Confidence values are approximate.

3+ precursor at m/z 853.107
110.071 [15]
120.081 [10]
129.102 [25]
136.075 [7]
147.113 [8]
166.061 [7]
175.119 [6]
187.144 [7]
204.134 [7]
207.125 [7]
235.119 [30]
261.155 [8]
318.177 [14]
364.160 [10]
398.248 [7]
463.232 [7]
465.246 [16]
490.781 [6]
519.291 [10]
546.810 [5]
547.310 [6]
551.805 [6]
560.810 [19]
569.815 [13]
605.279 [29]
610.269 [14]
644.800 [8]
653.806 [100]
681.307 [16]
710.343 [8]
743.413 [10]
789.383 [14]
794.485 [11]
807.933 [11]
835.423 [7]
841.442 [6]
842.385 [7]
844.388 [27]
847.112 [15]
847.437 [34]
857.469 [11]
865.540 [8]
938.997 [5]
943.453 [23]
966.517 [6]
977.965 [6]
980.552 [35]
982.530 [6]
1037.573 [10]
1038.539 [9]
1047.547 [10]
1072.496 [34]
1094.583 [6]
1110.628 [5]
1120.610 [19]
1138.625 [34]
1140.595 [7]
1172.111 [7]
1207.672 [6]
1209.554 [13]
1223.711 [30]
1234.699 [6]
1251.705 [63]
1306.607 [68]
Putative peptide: QLRPVSIAN(+0.98)GTIPHEVYSEFGGGK (prob. 98%)
Mods: deamidation on N9
Molecular formula: C114H177N31O36
Explained intensity: 82%
Backbone bonds with an ion: 16 of 23
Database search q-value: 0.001
Protein: Small ribosomal subunit protein uS5 (rpsE, B2UQM7)
Position in protein: 66-89
Precursor neutral mass: 2556.299 Da
Residues the ladder does not order: Q1-R3, P4-I7, A8-N9, S18-E19
Annotation:
y1 +K	147.113
y2 +G	204.134
y3 +G	261.155
y4 +G	318.177
y5 +F	465.246
y8 +YSE	844.388
y9 +V	943.453
y10 +E	1072.496
y11 +H	1209.554
y11 2+	605.279
y12 +P	1306.607
y12 2+	653.806
y13 2+ +I	710.343
y15 2+ +GT	789.383
b3 +QLR	398.248
b7	794.485
b9 +AN(+0.98)	980.552
b9 2+	490.781
b10 +G	1037.573
b10 2+	519.291
b11 +T	1138.625
b11 2+	569.815
b12 +I	1251.705
b14 2+ +PH	743.413
b15 2+ +E	807.933
b16 2+ +V	857.469
b17 2+ +Y	938.997
y1-H2O	129.102
y12-H2O 2+	644.800
b11-H2O	1120.610
b11-H2O 2+	560.810
a11	1110.628
a12	1223.711
parent-NH3 3+	847.437
PH-CO internal	207.125
PH internal	235.119
PHE internal	364.160
PHEV internal	463.232
immonium H	110.071
immonium F	120.081
immonium Y	136.075

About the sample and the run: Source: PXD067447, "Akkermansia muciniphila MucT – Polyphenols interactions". The sample was prepared from Akkermansia muciniphila ATCC BAA-835. Experimental condition: strain: MucT (ATCC BAA-835); material: cells; medium: basal medium; treatment: vehicle control; time: 21 h. Proteolysis was carried out with trypsin. The instrument in this experiment was Orbitrap Exploris 480; ions were fragmented by HCD.